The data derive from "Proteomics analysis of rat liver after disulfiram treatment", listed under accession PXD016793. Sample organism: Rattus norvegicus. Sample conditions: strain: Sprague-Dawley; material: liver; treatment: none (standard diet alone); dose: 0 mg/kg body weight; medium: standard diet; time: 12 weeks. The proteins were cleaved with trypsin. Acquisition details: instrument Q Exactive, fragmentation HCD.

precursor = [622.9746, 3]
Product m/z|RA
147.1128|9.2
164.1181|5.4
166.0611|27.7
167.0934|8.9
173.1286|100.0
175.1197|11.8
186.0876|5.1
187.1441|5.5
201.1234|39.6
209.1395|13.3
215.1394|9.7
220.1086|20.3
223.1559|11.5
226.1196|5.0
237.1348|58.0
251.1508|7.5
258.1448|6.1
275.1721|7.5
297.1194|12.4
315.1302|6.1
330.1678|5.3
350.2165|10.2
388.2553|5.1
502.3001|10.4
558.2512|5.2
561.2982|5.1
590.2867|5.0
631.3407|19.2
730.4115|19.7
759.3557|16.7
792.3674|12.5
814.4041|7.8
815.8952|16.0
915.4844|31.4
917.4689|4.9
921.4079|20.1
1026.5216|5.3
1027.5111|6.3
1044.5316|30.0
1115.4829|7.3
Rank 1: VHITLSTH(+57.02)EC(+57.02)AGLSER (40%); else none of these (60%)
Precursor neutral mass: 1865.902 Da
Fragment matches:
175.1197  y1
209.1395  a2
237.1348  b2
258.1448  GLS internal
330.1678  LSE internal
350.2165  b3
558.2512  y9++
561.2982  y5
759.3557  y13++
792.3674  y7
815.8952  y14++
921.4079  y8
1115.4829  y9